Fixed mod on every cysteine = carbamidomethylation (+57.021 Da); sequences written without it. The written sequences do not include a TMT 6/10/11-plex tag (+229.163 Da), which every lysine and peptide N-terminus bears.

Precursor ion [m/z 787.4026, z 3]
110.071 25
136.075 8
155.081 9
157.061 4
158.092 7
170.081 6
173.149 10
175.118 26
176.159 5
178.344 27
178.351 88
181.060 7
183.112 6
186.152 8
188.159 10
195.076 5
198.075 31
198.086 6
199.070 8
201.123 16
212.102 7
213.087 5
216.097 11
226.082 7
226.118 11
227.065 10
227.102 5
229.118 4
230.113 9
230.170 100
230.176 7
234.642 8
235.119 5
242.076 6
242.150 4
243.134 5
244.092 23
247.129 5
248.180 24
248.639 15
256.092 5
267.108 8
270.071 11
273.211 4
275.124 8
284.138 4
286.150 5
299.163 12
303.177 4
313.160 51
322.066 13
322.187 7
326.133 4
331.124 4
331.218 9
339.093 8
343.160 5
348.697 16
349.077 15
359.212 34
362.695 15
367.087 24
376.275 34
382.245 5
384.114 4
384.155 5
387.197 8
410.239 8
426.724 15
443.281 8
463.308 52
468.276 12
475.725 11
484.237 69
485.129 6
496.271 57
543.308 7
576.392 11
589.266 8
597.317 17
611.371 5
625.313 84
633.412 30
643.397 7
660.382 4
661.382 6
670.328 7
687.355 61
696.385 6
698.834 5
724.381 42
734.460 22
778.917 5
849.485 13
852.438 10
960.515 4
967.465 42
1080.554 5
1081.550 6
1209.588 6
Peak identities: 110.07 [immonium H]; 183.11 [int. LS-H2O]; 198.09 [int. SQ-H2O]; 201.12 [int. LS]; 216.10 [int. SQ]; 229.12 [int. EV]; 230.17 [tag ion]; 243.13 [int. IE]; 244.09 [int. QD]; 248.64 [b2^2+]; 267.11 [int. HE]; 313.16 [b3^2+]; 331.12 [int. SQD]; 331.22 [a1]; 343.16 [int. VQD]; 359.21 [b1]; 362.70 [b4^2+]; 376.28 [y1]; 426.72 [b5^2+]; 463.31 [y2]; 468.28 [a2]; 475.73 [b6-NH3^2+]; 484.24 [b6^2+]; 496.27 [b2]; 576.39 [y3]; 597.32 [a3]; 625.31 [b3]; 633.41 [y4]; 696.39 [a4]; 724.38 [b4]; 734.46 [y5]; 849.49 [y6]; 852.44 [b5]; 960.52 [y7-NH3]; 967.47 [b6]; 1080.55 [b7]; 1081.55 [b7 isotope]; 1209.59 [b8]
Best candidate: EHEVQDIESSQDTGLSK
ID confidence: 99%
Modifications: only the fixed ones; Calculated mass: 2359.1909 Da; Precursor mass error: -2.1 ppm; Intensity explained: 57%; Backbone bonds with an ion: 14 of 16; Organism: Mus musculus; Precursor neutral mass: 2359.186 Da; Order not fixed by the main ion series: S9-Q11

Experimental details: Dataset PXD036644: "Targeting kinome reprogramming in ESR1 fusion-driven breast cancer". Species in the dataset: Homo sapiens and Mus musculus. The sample: material: patient-derived xenograft tumor; clinical group: ER-positive breast cancer; fraction: 05. The proteins had been digested by trypsin. Acquired on LTQ Orbitrap with HCD.